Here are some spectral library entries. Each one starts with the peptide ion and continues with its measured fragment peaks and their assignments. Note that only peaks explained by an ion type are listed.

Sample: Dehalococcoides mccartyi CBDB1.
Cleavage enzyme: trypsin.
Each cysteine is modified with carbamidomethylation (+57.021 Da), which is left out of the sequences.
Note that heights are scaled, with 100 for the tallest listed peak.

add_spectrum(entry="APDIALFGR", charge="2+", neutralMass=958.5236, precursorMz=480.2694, ions={
    563.331: (100, "y5"),
    791.442: (88, "y7"),
    444.751: (62, "y8^2+"),
    676.415: (45, "y6"),
    492.294: (42, "y4"),
    284.124: (38, "b3"),
    213.087: (36, "internal-PD"),
    369.214: (21, "a4"),
    379.209: (19, "y3"),
    141.102: (18, "a2"),
    397.209: (17, "b4"),
    326.171: (15, "internal-PDI"),
    169.097: (12, "b2"),
    888.495: (11, "y8"),
    232.141: (6, "y2"),
    175.119: (5, "y1"),
    185.092: (5, "internal-PD-28"),
    440.252: (5, "a5"),
    468.245: (3, "b5"),
    510.294: (3, "internal-PDIAL")
})
Posterior probability: 99%

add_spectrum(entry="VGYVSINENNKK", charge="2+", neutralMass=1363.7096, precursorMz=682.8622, ions={
    946.496: (100, "y8"),
    320.161: (50, "b3"),
    136.076: (35, "imm(Y)"),
    746.381: (33, "y6"),
    633.329: (27, "y11^2+"),
    1045.566: (25, "y9"),
    859.464: (24, "y7"),
    391.234: (21, "a4"),
    604.818: (17, "y10^2+"),
    523.286: (17, "y9^2+"),
    674.354: (11, "precursor-17^2+"),
    929.471: (10, "y8-17"),
    235.144: (9, "internal-YV-28"),
    473.751: (8, "y8^2+"),
    419.229: (8, "b4"),
    632.339: (6, "y5"),
    729.354: (5, "y6-17"),
    488.252: (5, "b5-18"),
    503.294: (5, "y4"),
    673.854: (5, "precursor-18^2+"),
    1028.536: (4, "y9-17"),
    1265.650: (4, "y11"),
    506.260: (4, "b5"),
    147.113: (4, "y1"),
    263.139: (3, "internal-YV"),
    1208.629: (3, "y10"),
    842.437: (3, "y7-17"),
    407.192: (3, "internal-GYVS"),
    389.251: (3, "y3"),
    601.335: (2, "b6-18"),
    596.308: (2, "y10-17^2+"),
    193.097: (2, "internal-GY-28"),
    1248.621: (2, "y11-17"),
    221.093: (2, "internal-GY"),
    292.166: (2, "a3"),
    275.207: (1, "y2"),
    350.171: (1, "internal-YVS"),
    928.485: (1, "y8-18")
})
Posterior probability: 99%